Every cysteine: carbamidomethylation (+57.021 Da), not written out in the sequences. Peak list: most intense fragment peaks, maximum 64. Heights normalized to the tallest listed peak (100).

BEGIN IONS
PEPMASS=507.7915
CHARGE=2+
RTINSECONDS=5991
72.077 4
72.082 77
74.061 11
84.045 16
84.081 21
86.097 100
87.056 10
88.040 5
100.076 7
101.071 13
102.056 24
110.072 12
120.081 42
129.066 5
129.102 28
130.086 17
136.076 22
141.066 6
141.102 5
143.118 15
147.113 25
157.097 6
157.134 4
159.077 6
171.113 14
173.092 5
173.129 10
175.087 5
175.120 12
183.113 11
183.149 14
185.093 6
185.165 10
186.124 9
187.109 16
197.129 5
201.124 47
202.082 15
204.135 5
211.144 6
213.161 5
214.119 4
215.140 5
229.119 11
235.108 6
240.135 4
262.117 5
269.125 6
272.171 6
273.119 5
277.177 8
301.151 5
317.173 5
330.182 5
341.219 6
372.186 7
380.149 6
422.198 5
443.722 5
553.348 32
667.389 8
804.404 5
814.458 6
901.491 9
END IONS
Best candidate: ISFNPIAPR
Chance of being right: 0.99
Other candidates: none found
Modified residues: none | Elemental formula: C47H75N13O12 | Calculated mass: 1013.5658 Da | Precursor error: +2.6 ppm | Matched intensity: 37% | Cleavages seen: 6 of 8 | Precursor neutral mass: 1013.568 Da
Labelled peaks: imm(L/I) = 86.097, imm(N) = 87.056, imm(F) = 120.081, a_2 = 173.129, y_1 = 175.120, b_2-H2O = 183.113, b_2 = 201.124, y_2 = 272.171, y_5++ = 277.177, b_3-H2O = 330.182, y_5 = 553.348, y_6 = 667.389, y_7 = 814.458, y_8 = 901.491

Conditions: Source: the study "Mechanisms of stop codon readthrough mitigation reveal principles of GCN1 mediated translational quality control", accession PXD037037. Species in the dataset: Caenorhabditis elegans and Homo sapiens. Proteolytic enzyme: trypsin. MS instrument: Q Exactive HF | fragmentation: HCD.